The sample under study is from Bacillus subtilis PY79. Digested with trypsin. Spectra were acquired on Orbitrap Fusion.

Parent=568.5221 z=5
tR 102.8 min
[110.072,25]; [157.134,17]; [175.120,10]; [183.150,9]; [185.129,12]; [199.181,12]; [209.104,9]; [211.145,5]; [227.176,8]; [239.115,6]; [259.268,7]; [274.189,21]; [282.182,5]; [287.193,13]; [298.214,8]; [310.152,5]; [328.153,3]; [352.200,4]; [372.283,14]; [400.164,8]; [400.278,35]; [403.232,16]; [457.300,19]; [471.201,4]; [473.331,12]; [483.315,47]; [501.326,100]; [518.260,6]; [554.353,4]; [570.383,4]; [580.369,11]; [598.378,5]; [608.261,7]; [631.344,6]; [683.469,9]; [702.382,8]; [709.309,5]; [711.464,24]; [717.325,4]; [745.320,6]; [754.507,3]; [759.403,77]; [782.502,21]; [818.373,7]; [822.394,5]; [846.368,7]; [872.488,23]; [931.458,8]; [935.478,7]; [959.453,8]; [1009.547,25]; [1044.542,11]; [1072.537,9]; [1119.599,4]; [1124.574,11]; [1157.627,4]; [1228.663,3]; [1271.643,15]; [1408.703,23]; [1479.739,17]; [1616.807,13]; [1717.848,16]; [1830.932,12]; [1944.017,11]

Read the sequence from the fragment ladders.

Given a precursor m/z of 568.5221 and a charge of 5+, the neutral mass equals 2837.574 Da.

y series read C-terminus first; origin at water plus a proton (19.018):
y1 175.120: +156.102 = R
y2 274.189: +99.069 = V
y3 403.232: +129.043 = E
y4 518.260: +115.028 = D
y5 631.344: +113.084 = L/I
y6 702.382: +71.038 = A
y7 759.403: +57.021 = G
y8 872.488: +113.085 = L/I
y9 1009.547: +137.059 = H
y10 1124.574: +115.027 = D
y11 1271.643: +147.069 = F
y12 1408.703: +137.060 = H
y13 1479.739: +71.036 = A
y14 1616.807: +137.068 = H
y15 1717.848: +101.041 = T
y16 1830.932: +113.084 = L/I
y17 1944.017: +113.085 = L/I
Subtract the last y ion from the whole peptide (MH+): 894.56 = a gap, left open

b fragments, read from the N-terminus, starting with one proton (1.007):
b1 287.193: +286.186 = G with the terminal +229.16
b2 400.278: +113.085 = L/I
b3 501.326: +101.048 = T
b4 598.378: +97.052 = P
b5 711.464: +113.086 = L/I
b6 782.502: +71.038 = A

From b 782.502, y 1944.017 and the neutral mass: 113.07 = L/I

Match: [TMT6plex]-GLTPLAILLTHAHFDHIGALDEVR, calculated mass 2837.575 Da. The masses do not tell L from I, so that choice is not read from the ladders.

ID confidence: 0.99
Marked peaks: y1 +R (175.120), y2 +V (274.189), y3 +E (403.232), y4 +D (518.260), y5 +L (631.344), y6 +A (702.382), y7 +G (759.403), y8 +I (872.488), y9 +H (1009.547), y10 +D (1124.574), y11 +F (1271.643), y12 +H (1408.703), y13 +A (1479.739), y14 +H (1616.807), y15 +T (1717.848), y16 +L (1830.932), y17 +L (1944.017), b1 +[TMT6plex]-G (287.193), b2 +L (400.278), b3 +T (501.326), b4 +P (598.378), b5 +L (711.464), b6 +A (782.502), b3-H2O (483.315), b4-H2O (580.369), a2 (372.283), a3 (473.331), a4 (570.383), a5 (683.469), a6 (754.507), internal LA-CO (157.134), internal PL-CO (183.150), internal LA (185.129), internal IL-CO (199.181), internal HA (209.104), internal PL (211.145), internal IL (227.176), internal TH (239.115), internal PLA (282.182), internal LAI (298.214), internal THA (310.152), internal LTH (352.200), internal HFD (400.164), internal AHFD (471.201), imm. H (110.072)